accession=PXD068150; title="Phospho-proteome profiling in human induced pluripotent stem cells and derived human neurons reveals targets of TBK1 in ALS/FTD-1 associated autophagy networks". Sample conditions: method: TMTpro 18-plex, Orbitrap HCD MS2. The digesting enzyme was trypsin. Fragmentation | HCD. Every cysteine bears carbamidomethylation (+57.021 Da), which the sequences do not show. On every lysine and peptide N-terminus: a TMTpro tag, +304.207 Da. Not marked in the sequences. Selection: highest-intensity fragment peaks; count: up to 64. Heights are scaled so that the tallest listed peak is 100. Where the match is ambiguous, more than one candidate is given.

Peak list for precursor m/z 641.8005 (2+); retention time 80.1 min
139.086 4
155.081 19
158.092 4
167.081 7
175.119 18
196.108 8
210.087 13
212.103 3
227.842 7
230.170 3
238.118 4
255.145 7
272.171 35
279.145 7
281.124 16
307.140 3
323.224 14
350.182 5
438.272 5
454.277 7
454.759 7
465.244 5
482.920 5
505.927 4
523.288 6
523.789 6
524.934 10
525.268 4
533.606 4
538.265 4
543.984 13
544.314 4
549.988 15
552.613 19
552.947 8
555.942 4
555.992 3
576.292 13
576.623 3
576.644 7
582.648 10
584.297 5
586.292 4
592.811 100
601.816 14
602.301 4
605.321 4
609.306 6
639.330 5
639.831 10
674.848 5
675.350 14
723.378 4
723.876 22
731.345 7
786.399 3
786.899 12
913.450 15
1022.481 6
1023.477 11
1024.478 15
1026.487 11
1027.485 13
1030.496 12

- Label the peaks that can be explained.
  y1-17 158.092, y1 175.119, y2-17 255.145, y2 272.171, y4-98 454.277, b1 465.244, b2-18 584.297, prec-98(2+) 592.811, b2 602.301, b3 731.345, b5-98 913.450

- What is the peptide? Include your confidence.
  CHELS(ph)PR
P(correct): 0.98

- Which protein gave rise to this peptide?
  Testin (TES, Q9UGI8), residues 164 to 170.

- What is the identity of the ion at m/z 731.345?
  m/z 731.345 is labelled b3, which refers to the first 3 residues (CHE), charge 1+.

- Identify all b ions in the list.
  b1, b2 and b3.

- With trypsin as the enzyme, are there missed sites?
  None present.